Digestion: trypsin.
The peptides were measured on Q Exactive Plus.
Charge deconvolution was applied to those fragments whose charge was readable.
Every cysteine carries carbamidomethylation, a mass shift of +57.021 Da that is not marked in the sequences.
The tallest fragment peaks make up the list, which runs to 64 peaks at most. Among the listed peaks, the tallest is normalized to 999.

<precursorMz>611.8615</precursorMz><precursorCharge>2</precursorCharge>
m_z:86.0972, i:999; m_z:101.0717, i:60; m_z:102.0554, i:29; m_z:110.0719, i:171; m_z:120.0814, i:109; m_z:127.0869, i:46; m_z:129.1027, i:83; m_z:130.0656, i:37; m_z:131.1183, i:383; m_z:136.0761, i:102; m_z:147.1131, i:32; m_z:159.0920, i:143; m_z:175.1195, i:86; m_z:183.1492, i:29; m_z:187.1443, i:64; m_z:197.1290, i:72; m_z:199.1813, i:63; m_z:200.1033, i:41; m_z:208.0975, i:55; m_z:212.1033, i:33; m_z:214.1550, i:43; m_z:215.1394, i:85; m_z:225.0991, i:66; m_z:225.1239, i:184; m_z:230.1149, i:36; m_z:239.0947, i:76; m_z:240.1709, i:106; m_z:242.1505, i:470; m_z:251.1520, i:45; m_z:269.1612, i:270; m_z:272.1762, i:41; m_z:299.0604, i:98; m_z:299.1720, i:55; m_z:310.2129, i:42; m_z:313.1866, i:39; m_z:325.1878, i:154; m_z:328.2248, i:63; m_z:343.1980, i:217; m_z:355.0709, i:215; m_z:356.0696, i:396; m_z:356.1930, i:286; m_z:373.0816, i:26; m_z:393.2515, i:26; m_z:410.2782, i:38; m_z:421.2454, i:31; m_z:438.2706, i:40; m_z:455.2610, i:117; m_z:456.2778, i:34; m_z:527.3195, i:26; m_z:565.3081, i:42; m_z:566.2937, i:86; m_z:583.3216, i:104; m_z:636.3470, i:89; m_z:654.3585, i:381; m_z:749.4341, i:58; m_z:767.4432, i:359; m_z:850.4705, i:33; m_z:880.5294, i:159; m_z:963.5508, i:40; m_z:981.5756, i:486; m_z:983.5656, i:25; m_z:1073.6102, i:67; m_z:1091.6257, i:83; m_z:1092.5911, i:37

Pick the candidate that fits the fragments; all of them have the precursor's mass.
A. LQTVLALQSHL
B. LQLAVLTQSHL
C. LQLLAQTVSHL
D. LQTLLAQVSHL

Answer: D, LQTLLAQVSHL.

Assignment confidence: 99%
Peak identities: 86.0972 [imm(L/I)], 101.0717 [imm(Q)], 110.0719 [imm(H)], 187.1443 [int(TL-CO)], 197.1290 [int(TL-H2O)], 200.1033 [int(AQ)], 212.1033 [int(QT-H2O)], 214.1550 [a2], 215.1394 [int(TL)], 225.0991 [int(SH)], 225.1239 [b2-NH3], 230.1149 [int(QT)], 242.1505 [b2], 251.1520 [y2-H2O], 269.1612 [y2], 299.1720 [int(AQV)], 310.2129 [int(TLL-H2O)], 313.1866 [int(LAQ)], 325.1878 [b3-H2O], 328.2248 [int(TLL)], 343.1980 [b3], 356.1930 [y3], 438.2706 [b4-H2O], 455.2610 [y4], 456.2778 [b4], 565.3081 [y5-H2O], 566.2937 [y5-NH3], 583.3216 [y5], 636.3470 [y6-H2O], 654.3585 [y6], 749.4341 [y7-H2O], 767.4432 [y7], 880.5294 [y8], 981.5756 [y9], 1073.6102 [b10-H2O], 1091.6257 [b10]